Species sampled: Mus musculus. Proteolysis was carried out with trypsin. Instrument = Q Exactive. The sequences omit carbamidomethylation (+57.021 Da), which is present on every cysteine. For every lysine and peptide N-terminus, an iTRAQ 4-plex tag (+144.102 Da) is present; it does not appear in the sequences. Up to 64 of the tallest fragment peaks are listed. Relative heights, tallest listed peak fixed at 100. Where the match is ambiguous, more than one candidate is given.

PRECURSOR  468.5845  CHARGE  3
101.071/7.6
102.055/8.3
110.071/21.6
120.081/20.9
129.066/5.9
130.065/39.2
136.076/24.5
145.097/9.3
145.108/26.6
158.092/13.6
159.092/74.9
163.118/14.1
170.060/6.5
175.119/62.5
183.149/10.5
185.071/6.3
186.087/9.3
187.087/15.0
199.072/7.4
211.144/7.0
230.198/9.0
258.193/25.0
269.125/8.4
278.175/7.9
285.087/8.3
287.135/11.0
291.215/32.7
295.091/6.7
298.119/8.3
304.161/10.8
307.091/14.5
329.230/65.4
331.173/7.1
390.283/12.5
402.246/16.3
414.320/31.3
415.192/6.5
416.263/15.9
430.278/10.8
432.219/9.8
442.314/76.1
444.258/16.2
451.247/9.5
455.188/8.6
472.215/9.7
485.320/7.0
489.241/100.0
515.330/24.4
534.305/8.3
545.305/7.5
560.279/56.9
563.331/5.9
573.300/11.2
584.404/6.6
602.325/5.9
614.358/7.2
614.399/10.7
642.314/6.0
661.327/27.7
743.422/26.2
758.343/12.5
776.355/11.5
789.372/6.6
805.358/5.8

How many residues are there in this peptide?
11 residues long.

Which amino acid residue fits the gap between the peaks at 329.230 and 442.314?
A residue mass of 113.084, that of leucine or isoleucine (L/I), matches the observed gap of 113.084.

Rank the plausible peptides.
LAIWDTAGQER - 0.99

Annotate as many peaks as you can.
[(175.119, "y(1)"), (304.161, "y(2)"), (432.219, "y(3)"), (489.241, "y(4)"), (560.279, "y(5)"), (661.327, "y(6)"), (776.355, "y(7)"), (258.193, "b(1)"), (329.230, "b(2)"), (442.314, "b(3)"), (743.422, "b(5)"), (158.092, "y(1)-NH3"), (287.135, "y(2)-NH3"), (415.192, "y(3)-NH3"), (472.215, "y(4)-NH3"), (758.343, "y(7)-H2O"), (230.198, "a(1)"), (414.320, "a(3)"), (129.066, "AG internal"), (186.087, "GQ internal"), (101.071, "Q immonium"), (102.055, "E immonium"), (159.092, "W immonium"), (145.108, "tag ion")]

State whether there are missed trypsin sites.
No missed cleavages.